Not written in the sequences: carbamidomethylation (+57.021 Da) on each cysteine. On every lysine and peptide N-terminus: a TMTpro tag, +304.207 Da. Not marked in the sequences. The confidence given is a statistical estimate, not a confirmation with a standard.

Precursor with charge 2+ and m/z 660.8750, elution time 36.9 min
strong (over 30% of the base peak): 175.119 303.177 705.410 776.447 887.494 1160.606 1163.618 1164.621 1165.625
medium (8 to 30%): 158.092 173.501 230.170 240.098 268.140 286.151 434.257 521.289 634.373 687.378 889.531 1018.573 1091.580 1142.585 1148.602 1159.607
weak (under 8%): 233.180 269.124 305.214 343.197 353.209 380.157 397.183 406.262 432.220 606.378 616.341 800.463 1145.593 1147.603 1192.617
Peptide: ESLAAIEQR 99%
Modifications: only the fixed ones | Error: -1.2 ppm | Bond coverage: 8 of 8 | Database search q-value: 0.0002 | Order taken from the database: none
Fragment ions: 175.119 (y1), 303.177 (y2), 432.220 (y3), 616.341 (y5), 687.378 (y6), 800.463 (y7), 887.494 (y8), 434.257 (b1), 521.289 (b2), 634.373 (b3), 705.410 (b4), 776.447 (b5), 889.531 (b6), 1018.573 (b7), 158.092 (y1-NH3), 286.151 (y2-NH3), 406.262 (a1), 606.378 (a3), 343.197 (internal SLAA), 305.214 (intact tag)

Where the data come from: Taxon: Rattus norvegicus. Experimental condition: material: whole brain. Enzyme: trypsin. How were the spectra acquired? On Orbitrap Fusion, using HCD.